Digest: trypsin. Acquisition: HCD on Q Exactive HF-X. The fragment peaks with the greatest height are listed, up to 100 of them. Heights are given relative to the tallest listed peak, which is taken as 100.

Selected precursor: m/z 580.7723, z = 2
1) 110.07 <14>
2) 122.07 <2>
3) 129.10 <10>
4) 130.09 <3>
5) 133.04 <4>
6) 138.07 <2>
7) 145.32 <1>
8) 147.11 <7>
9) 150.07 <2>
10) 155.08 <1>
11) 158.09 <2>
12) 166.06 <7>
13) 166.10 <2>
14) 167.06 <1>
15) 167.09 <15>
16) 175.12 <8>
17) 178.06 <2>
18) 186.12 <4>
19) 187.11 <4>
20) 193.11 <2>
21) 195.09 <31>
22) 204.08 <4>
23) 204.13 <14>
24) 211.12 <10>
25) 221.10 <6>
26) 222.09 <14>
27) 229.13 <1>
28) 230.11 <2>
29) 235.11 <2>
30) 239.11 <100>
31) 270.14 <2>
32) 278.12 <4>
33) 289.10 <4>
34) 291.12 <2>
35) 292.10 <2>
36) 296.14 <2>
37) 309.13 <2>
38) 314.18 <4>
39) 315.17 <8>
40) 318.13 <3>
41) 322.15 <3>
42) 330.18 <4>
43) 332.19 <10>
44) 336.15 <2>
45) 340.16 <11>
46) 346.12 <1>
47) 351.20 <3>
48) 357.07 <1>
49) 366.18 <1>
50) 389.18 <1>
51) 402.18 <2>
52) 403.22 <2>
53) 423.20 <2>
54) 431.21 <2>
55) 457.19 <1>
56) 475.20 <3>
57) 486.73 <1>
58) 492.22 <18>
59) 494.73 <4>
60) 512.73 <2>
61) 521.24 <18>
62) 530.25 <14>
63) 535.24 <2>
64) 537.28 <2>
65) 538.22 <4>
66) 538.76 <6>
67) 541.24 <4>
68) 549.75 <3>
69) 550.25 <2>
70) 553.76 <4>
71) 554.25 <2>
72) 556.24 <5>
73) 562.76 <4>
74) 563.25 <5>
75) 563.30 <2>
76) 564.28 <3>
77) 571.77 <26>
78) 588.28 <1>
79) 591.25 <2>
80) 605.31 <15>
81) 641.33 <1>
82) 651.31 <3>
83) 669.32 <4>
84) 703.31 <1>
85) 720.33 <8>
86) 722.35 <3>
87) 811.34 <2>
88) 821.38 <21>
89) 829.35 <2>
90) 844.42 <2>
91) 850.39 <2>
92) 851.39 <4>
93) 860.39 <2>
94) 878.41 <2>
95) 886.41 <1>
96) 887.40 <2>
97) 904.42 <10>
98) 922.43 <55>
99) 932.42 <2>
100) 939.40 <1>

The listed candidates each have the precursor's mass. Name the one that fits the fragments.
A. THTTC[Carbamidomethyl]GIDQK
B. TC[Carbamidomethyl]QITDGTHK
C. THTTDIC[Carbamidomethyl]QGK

C
Matched b and y fragment ions: 7 for A, 2 for B and 14 for C.

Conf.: confident
Explained peaks:
110.07 → imm. H
129.10 → y1-H2O
130.09 → y1-NH3
133.04 → imm. C(cam)
147.11 → y1
186.12 → y2-H2O
187.11 → y2-NH3
204.13 → y2
211.12 → a2
221.10 → b2-H2O
239.11 → b2
289.10 → int C[Carbamidomethyl]Q
314.18 → y3-H2O
315.17 → y3-NH3
318.13 → int TTD
322.15 → b3-H2O
332.19 → y3
340.16 → b3
346.12 → int C[Carbamidomethyl]QG
402.18 → int IC[Carbamidomethyl]Q
423.20 → b4-H2O
431.21 → int TTDI
475.20 → y4-NH3
492.22 → y4
521.24 → y9-H2O(2+)
530.25 → y9(2+)
538.22 → b5-H2O
556.24 → b5
571.77 → precursor-H2O(2+)
588.28 → y5-NH3
605.31 → y5
641.33 → a6
651.31 → b6-H2O
669.32 → b6
703.31 → y6-NH3
720.33 → y6
811.34 → b7-H2O
821.38 → y7
829.35 → b7
904.42 → y8-H2O
922.43 → y8
939.40 → b8-H2O